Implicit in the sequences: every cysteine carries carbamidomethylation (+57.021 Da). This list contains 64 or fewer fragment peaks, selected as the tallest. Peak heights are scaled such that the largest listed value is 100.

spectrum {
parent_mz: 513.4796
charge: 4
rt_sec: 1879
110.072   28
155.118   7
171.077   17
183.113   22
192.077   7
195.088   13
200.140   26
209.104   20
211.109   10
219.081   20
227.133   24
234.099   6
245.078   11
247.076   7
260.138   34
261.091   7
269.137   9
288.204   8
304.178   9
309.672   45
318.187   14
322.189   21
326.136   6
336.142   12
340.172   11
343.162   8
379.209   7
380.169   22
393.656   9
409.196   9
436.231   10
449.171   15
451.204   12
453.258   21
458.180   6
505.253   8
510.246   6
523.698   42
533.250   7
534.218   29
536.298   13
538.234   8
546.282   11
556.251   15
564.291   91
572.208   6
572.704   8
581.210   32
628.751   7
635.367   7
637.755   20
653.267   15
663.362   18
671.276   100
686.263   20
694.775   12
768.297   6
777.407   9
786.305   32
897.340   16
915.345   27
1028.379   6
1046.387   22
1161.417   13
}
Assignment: LAHGGQVNLDMEDHRDED [99%]
Modifications: none
Formula: C82H127N27O33S
Species: Homo sapiens
Precursor neutral mass: 2049.889 Da
Order taken from the database: L1-H3, R15-D18
Fragment assignments: 110.072 [imm H], 195.088 [internal HG], 209.104 [internal AH], 219.081 [internal DM-CO], 245.078 [y2-H2O], 247.076 [internal DM], 261.091 [internal ME], 304.178 [b3-H2O], 322.189 [b3], 336.142 [y5²⁺], 343.162 [internal NLD], 379.209 [b4], 380.169 [internal HGGQ], 393.656 [y6²⁺], 409.196 [internal DHR], 436.231 [b5], 449.171 [y7-H2O²⁺], 458.180 [y7²⁺], 523.698 [y8²⁺], 534.218 [y4], 536.298 [a6], 546.282 [b6-H2O], 564.291 [b6], 572.208 [y9-H2O²⁺], 572.704 [y9-NH3²⁺], 581.210 [y9²⁺], 628.751 [y10-H2O²⁺], 635.367 [a7], 637.755 [y10²⁺], 653.267 [y5-H2O], 663.362 [b7], 671.276 [y5], 686.263 [y11-NH3²⁺], 694.775 [y11²⁺], 768.297 [y6-H2O], 777.407 [b8], 786.305 [y6], 897.340 [y7-H2O], 915.345 [y7], 1028.379 [y8-H2O], 1046.387 [y8], 1161.417 [y9]

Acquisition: The analysed material came from Homo sapiens. Fragmentation | HCD.